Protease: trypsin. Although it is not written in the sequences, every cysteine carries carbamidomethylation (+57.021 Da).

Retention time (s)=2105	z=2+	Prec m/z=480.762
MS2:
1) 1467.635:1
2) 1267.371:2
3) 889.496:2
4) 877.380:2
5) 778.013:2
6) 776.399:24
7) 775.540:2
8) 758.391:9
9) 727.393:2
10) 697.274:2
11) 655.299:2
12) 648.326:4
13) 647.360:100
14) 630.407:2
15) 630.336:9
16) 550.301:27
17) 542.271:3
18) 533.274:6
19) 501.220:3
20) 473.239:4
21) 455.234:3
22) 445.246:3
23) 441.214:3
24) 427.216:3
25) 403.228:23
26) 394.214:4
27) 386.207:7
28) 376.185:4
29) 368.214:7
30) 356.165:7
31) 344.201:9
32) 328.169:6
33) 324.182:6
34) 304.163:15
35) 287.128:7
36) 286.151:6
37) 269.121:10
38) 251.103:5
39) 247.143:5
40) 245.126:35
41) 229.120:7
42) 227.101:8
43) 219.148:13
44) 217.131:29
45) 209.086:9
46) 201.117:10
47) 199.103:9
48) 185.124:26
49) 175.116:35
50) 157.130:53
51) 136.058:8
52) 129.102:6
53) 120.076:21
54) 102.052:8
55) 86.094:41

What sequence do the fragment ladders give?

With a charge of 2+, the precursor at m/z 480.762 amounts to 959.509 Da as a neutral molecule.

Beginning at water plus a proton (19.018), read the y ions from the C-terminus:
y1 175.116: +156.098 = R
y2 304.163: +129.047 = E
y3 403.228: +99.065 = V
y4 550.301: +147.073 = F
y5 647.360: +97.059 = P
y6 776.399: +129.039 = E
y7 889.496: +113.097 = L/I
From: last y ion; to: whole peptide (MH+); difference: 71.02 = A

The spectrum matches ALEPFVER, whose calculated mass is 959.508 Da. Caveat: nothing in these steps tells L from I.

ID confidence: 0.99
Fragment assignments: 175.116 (y1); 304.163 (y2); 403.228 (y3); 550.301 (y4); 647.360 (y5); 324.182 (y5++); 776.399 (y6); 889.496 (y7); 445.246 (y7++); 185.124 (b2); 286.151 (y2-H2O); 287.128 (y2-NH3); 386.207 (y3-NH3); 533.274 (y4-NH3); 630.336 (y5-NH3); 758.391 (y6-H2O); 157.130 (a2); 217.131 (PF-CO internal); 219.148 (FV-CO internal); 227.101 (EP internal); 229.120 (VE internal); 245.126 (PF internal); 247.143 (FV internal); 344.201 (PFV internal); 376.185 (FVE internal); 473.239 (EPFV internal); 86.094 (imm(L/I)); 102.052 (imm(E))